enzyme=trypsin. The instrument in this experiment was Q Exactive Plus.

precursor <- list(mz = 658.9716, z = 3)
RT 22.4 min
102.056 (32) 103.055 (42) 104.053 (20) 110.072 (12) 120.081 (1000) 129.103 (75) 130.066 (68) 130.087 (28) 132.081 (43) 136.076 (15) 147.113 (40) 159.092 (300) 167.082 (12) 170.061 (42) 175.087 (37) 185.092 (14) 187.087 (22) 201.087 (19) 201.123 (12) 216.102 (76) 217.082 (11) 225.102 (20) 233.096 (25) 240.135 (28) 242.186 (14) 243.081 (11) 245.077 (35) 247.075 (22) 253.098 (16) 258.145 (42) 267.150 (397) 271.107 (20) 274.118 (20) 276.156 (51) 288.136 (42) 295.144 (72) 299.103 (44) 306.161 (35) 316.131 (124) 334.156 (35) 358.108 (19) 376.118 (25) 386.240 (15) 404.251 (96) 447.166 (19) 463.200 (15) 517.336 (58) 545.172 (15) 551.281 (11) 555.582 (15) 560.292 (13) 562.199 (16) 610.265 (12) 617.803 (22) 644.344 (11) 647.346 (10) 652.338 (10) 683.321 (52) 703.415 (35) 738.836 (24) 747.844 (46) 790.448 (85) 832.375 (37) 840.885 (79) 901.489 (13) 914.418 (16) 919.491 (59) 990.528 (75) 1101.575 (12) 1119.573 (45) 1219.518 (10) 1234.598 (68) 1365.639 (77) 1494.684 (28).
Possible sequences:
- FFWEMDEAESWIKEK - near certain, 99%
Mods: none; Theoretical neutral mass: 1973.8870 Da; Matched intensity: 84%; Bond coverage: 14 of 14; Precursor neutral mass: 1973.893 Da
Fragment matches:
  102.06 Imm-E
  104.05 Imm-M
  120.08 Imm-F
  129.10 y1-H2O
  130.09 y1-NH3
  147.11 y1
  159.09 Imm-W
  201.09 internal-EA
  217.08 internal-ES
  242.19 internal-IK
  245.08 internal-DE
  247.08 internal-MD
  258.15 y2-H2O
  267.15 a2
  274.12 internal-SW
  276.16 y2
  288.14 internal-WE-CO
  295.14 b2
  306.16 internal-FW-CO
  316.13 internal-WE
  334.16 internal-FW
  358.11 internal-EMD-H2O
  376.12 internal-EMD
  386.24 y3-H2O
  404.25 y3
  463.20 internal-FWE
  517.34 y4
  551.28 y9-H2O^2+
  560.29 y9^2+
  562.20 internal-WEMD
  610.27 b4
  617.80 y10^2+
  683.32 y11^2+
  703.42 y5
  738.84 y12-H2O^2+
  747.84 y12^2+
  790.45 y6
  832.38 y13-NH3^2+
  840.89 y13^2+
  901.49 y7-H2O
  914.42 y14^2+
  919.49 y7
  990.53 y8
  1119.57 y9
  1234.60 y10
  1365.64 y11
  1494.68 y12